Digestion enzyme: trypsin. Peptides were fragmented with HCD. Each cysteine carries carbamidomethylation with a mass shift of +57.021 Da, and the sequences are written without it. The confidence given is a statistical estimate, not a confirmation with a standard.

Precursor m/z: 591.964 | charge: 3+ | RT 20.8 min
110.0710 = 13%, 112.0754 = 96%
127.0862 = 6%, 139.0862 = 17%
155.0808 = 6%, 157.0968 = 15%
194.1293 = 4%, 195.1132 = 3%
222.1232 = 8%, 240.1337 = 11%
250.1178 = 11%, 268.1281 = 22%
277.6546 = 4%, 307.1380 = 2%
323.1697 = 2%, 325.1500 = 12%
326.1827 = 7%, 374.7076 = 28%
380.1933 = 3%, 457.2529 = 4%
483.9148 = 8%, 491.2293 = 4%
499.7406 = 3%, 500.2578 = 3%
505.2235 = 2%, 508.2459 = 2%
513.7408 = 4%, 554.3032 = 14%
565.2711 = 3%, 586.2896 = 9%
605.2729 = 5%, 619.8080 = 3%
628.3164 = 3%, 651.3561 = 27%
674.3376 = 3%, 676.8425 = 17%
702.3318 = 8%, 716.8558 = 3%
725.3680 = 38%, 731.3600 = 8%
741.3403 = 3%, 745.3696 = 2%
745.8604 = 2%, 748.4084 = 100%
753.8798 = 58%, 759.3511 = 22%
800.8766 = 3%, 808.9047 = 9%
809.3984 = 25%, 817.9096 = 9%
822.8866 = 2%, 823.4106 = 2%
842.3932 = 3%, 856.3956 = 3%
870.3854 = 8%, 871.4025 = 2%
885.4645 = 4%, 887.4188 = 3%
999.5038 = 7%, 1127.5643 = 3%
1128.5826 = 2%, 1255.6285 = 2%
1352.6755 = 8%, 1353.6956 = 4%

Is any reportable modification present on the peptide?
Yes - acetylation on the N-terminus.

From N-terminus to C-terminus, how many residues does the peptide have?
Its length is 17 residues.

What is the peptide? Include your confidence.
{"(ac)-PQGPPQQGGHPPPPQGR": "near certain"}

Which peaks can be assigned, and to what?
457.2529 (y4) | 554.3032 (y5) | 277.6546 (y5++) | 651.3561 (y6) | 326.1827 (y6++) | 748.4084 (y7) | 374.7076 (y7++) | 885.4645 (y8) | 999.5038 (y10) | 500.2578 (y10++) | 1127.5643 (y11) | 1255.6285 (y12) | 628.3164 (y12++) | 1352.6755 (y13) | 676.8425 (y13++) | 725.3680 (y14++) | 483.9148 (y14+++) | 753.8798 (y15++) | 817.9096 (y16++) | 268.1281 (b2) | 325.1500 (b3) | 513.7408 (b10++) | 619.8080 (y12-NH3++) | 716.8558 (y14-NH3++) | 745.3696 (y15-NH3++) | 809.3984 (y16-NH3++) | 250.1178 (b2-H2O) | 307.1380 (b3-H2O) | 871.4025 (b9-H2O) | 505.2235 (b10-NH3++) | 112.0754 (a1) | 240.1337 (a2) | 586.2896 (p-NH3+++) | 127.0862 (internal GP-CO) | 155.0808 (internal GP) | 195.1132 (internal PP) | 323.1697 (internal PPQ) | 380.1933 (internal QGPP) | 565.2711 (internal PPQQGG) | 605.2729 (internal PQQGGH) | 110.0710 (imm H)